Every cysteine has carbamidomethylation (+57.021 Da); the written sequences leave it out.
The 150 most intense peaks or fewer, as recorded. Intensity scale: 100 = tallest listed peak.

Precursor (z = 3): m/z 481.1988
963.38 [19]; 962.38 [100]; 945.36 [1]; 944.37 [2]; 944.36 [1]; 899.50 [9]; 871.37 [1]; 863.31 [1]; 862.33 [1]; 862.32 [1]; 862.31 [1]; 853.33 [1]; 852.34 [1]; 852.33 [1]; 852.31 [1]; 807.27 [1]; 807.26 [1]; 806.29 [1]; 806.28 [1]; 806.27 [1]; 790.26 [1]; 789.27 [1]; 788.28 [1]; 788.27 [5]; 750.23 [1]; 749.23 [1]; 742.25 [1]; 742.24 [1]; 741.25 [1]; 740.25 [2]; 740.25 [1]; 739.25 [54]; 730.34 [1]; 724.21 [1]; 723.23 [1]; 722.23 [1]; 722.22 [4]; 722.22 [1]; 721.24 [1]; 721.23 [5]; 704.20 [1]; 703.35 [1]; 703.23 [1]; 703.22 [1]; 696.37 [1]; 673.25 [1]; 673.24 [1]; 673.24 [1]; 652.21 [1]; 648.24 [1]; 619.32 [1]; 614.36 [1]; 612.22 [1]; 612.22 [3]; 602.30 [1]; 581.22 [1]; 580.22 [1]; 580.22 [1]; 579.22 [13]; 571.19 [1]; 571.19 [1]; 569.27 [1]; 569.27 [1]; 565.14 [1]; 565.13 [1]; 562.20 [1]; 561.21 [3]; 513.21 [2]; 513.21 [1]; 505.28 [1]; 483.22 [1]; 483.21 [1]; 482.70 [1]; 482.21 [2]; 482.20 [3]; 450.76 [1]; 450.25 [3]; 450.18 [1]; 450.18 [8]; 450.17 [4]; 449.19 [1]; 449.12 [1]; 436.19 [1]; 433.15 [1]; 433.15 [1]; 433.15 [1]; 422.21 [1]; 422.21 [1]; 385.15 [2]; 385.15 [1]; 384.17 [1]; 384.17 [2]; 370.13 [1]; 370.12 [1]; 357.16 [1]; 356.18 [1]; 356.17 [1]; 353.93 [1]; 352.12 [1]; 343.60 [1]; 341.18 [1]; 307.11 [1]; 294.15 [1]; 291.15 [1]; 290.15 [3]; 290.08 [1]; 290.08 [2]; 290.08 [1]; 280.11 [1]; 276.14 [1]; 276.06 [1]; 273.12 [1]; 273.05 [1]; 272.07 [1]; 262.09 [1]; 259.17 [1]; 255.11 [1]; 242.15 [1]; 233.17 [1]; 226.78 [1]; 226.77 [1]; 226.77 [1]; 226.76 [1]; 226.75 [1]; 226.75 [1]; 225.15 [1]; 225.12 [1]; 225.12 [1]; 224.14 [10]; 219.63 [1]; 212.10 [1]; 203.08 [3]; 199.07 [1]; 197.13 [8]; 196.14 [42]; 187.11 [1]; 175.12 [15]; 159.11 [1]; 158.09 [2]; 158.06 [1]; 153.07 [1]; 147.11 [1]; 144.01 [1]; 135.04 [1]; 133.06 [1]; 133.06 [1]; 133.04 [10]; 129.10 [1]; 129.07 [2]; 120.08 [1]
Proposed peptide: ASHCDSTNFQM(+15.99)K, 50%; another sequence or form, 50%
Neutral mass: 1440.575 Da
Peaks accounted for: 120.08 Imm-F | 129.10 y1-H2O | 133.04 Imm-C(cam) | 147.11 y1 | 276.14 y2-H2O | 294.15 y2 | 384.17 y6-NH3++ | 422.21 y3 | 505.28 y4-CH4SO | 569.27 y4 | 571.19 b5 | 619.32 y5-CH4SO | 648.24 b11++

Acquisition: Venoms from five sympatric pit viper species (Bothrocophias hyoprora, Bothrops taeniatus, Bothrops bilineatus smaragdinus, Bothrops brazili, Bothrops atrox) collected in the wild in the Amazon rainforest were compared. The aim was to see whether venom composition relates to arboreal versus terrestrial habitat or to species dispersal. Venom gland transcriptomes served as the database for shotgun proteomics of venoms pooled per species, each injected three times. Conditions of this sample: material: venom (pooled per species); extract: in-solution tryptic digest (FASP); setting: wild-caught, Amazon rainforest. Proteolytic enzyme: trypsin. The spectra were recorded on Orbitrap Exploris 480.